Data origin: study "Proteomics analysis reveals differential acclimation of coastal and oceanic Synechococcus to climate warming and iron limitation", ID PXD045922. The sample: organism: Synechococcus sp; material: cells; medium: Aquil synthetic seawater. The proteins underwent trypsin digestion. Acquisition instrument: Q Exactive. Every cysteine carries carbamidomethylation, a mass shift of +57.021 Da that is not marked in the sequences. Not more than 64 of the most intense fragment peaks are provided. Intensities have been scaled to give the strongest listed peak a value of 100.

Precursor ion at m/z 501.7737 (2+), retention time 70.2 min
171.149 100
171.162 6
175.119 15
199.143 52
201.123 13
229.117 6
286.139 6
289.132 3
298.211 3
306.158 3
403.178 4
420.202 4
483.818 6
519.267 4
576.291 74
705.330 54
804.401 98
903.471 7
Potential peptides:
#1 VVVEGVNMR 99%
PTMs: none | Molecular formula: C42H75N13O13S | Monoisotopic mass: 1001.5328 Da | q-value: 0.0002 | Order taken from the database: none
Peak assignments: 171.149 (a(2)) | 804.401 (y(7)) | 576.291 (y(5)) | 705.330 (y(6)) | 199.143 (b(2)) | 175.119 (y(1)) | 201.123 (internal VE-CO) | 903.471 (y(8)) | 229.117 (internal VE) | 286.139 (internal VEG) | 519.267 (y(4)) | 403.178 (y(3)-NH3) | 420.202 (y(3)) | 298.211 (b(3)) | 289.132 (y(2)-NH3) | 306.158 (y(2))